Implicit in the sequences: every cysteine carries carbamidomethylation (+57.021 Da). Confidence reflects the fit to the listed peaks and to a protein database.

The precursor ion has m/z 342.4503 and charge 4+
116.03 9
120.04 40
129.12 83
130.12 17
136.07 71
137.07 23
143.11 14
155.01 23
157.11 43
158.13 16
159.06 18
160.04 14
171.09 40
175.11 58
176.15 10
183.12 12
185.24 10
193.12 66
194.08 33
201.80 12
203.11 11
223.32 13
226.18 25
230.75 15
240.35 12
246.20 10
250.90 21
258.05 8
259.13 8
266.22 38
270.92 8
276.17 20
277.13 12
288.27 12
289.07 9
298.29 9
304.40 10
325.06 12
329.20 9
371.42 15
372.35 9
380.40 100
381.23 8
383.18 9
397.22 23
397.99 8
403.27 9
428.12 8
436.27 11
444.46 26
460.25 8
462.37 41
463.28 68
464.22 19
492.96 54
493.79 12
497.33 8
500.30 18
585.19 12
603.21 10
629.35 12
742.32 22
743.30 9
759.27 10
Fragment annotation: y1-H2O at 157.11 | a2 at 171.09 | y1 at 175.11 | y6²⁺ at 380.40 | b4 at 383.18 | y7²⁺ at 444.46 | y3 at 460.25 | b5-H2O at 462.37 | y8²⁺ at 492.96 | y6 at 759.27
Proposed peptide: VVALPKPSDRER
Confidence: very strong
Precursor mass error: -0.6 ppm
Matched intensity: 28%
Backbone bonds with an ion: 5 of 11
Order taken from the database: V1-L4, P7-D9, R10-E11

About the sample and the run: The study's record names Rhizobium sp. Leaf68 and Sphingomonas sp. Leaf257. The peptides come from proteins digested with trypsin. Run on Orbitrap Fusion, fragmented with HCD. Fragment tolerance: 0.5 m/z.